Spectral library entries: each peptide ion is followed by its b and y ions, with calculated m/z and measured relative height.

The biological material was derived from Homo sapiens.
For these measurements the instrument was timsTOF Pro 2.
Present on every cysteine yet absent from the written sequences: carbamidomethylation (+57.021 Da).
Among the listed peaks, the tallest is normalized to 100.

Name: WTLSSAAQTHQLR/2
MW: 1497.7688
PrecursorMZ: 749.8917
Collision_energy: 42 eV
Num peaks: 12
401.218 100 b3
553.320 31 y4
654.368 39 y5
782.427 80 y6
845.415 26 b8
853.464 33 y7
924.501 89 y8
1011.533 30 y9
1098.565 67 y10
1211.580 24 b11
1211.649 26 y11
1312.697 20 y12

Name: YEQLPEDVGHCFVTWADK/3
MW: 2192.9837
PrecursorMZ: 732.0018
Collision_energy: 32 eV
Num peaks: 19
293.113 24 b2
333.177 19 y3
421.172 45 b3
519.256 29 y4
534.256 34 b4
610.779 18 y10++
620.304 18 y5
660.314 27 y11++
717.827 19 y12++
719.372 22 y6
760.351 23 b6
782.348 51 y13++
830.875 100 y14++
866.441 15 y7
887.417 37 y15++
951.446 32 y16++
1015.967 19 y17++
1026.471 22 y8
1220.552 18 y10

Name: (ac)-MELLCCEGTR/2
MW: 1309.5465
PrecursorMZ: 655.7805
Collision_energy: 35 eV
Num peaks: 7
303.101 52 b2
333.188 53 y3
416.185 100 b3
622.261 61 y5
782.292 68 y6
895.376 36 y7
1008.460 44 y8

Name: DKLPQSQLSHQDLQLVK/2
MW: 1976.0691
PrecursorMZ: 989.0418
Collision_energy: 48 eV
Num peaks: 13
357.213 100 b3
359.265 45 y3
454.266 57 b4
487.324 28 y4
600.408 70 y5
715.435 42 y6
797.415 50 b7
843.493 23 y7
980.552 46 y8
1067.584 31 y9
1180.668 39 y10
1377.676 18 b12
1490.760 34 b13

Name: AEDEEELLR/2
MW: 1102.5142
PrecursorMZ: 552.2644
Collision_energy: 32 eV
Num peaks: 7
316.114 38 b3
401.287 86 y3
530.330 52 y4
659.372 37 y5
788.415 60 y6
903.442 100 y7
1032.484 22 y8

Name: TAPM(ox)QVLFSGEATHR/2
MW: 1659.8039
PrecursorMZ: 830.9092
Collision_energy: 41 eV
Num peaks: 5
644.307 68 b6
757.359 100 y7
904.427 66 y8
1017.511 70 y9
1048.513 57 b10

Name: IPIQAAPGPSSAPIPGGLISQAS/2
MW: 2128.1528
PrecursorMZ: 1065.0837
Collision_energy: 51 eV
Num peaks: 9
505.262 45 y5
594.361 100 b6
618.346 26 y6
748.435 36 b8
829.441 74 y9
942.525 41 y10
1039.578 95 y11
1090.589 39 b12
1300.726 40 b14

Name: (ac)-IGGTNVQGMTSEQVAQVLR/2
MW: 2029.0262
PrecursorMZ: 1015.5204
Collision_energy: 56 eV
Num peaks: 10
288.203 52 y2
387.271 39 y3
515.330 56 y4
586.367 47 y5
685.436 78 y6
813.494 100 y7
900.424 45 b9
942.537 47 y8
1001.472 94 b10
1029.569 85 y9

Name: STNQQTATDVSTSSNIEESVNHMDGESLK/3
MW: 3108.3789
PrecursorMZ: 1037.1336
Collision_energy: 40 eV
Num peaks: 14
431.188 63 b4
559.247 44 b5
648.320 60 y6
731.332 76 b7
832.380 37 b8
916.419 47 y8
988.947 42 y18++
1030.462 64 y9
1032.463 100 y19++
1081.997 84 y20++
1190.034 50 y22++
1225.553 91 y23++
1276.077 61 y24++
1482.144 46 b28++

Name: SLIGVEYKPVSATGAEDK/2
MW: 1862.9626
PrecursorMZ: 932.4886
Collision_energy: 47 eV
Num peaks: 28
201.123 6 b2
262.140 45 y2
314.207 17 b3
371.229 37 b4
391.182 25 y3
462.219 14 y4
470.297 58 b5
519.241 42 y5
599.340 30 b6
620.289 37 y6
691.326 24 y7
762.403 37 b7
778.358 38 y8
877.426 19 y9
890.498 12 b8
974.479 100 y10
987.551 7 b9
1086.619 12 b10
1102.574 38 y11
1173.651 6 b11
1244.688 18 b12
1265.637 29 y12
1345.736 11 b13
1394.680 23 y13
1473.795 17 b15
1550.770 7 y15
1602.837 7 b16
1663.854 13 y16

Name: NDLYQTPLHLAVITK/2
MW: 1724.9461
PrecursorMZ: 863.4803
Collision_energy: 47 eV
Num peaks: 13
248.160 60 y2
343.161 100 b3
361.245 52 y3
460.313 74 y4
506.225 74 b4
634.283 80 b5
644.434 32 y6
735.331 41 b6
781.493 6 y7
894.577 39 y8
991.630 37 y9
1092.678 35 y10
1383.799 51 y12